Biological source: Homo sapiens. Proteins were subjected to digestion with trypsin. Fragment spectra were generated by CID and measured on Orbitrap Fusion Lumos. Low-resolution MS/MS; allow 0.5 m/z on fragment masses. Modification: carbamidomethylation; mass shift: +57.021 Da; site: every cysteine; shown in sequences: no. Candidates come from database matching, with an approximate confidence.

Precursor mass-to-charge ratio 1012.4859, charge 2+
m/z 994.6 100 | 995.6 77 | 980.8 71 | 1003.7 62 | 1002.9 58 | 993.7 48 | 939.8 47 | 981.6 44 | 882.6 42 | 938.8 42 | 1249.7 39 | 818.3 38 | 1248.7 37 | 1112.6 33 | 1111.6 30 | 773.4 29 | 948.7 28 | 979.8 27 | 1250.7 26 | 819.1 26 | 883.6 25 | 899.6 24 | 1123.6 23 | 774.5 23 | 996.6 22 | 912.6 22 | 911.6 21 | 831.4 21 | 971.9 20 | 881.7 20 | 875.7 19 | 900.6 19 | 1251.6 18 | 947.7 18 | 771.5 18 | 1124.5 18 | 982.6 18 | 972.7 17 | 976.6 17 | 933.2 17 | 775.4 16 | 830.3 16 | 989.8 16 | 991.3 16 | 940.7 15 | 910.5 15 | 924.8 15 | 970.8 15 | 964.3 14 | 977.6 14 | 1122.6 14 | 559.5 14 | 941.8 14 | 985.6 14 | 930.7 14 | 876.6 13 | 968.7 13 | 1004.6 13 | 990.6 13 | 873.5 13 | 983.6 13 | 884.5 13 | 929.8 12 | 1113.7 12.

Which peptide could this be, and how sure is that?
KM(+15.99)NGTLDHPDQPDLDAIK (confident, 98%)

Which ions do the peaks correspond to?
559.5 (y5), 771.5 (y7), 899.6 (y8), 1111.6 (y10), 1248.7 (y11), 818.3 (y15++), 948.7 (y17++), 939.8 (b17++ or y17-H2O++), 1003.7 (precursor-H2O++)

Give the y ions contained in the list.
y5, y7, y8, y10, y11, y15 and y17.

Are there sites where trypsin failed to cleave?
1 found, after K1.

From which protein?
Isoform 4 of CUGBP Elav-like family member 1 (CELF1, Q92879-4), residues 27 to 44.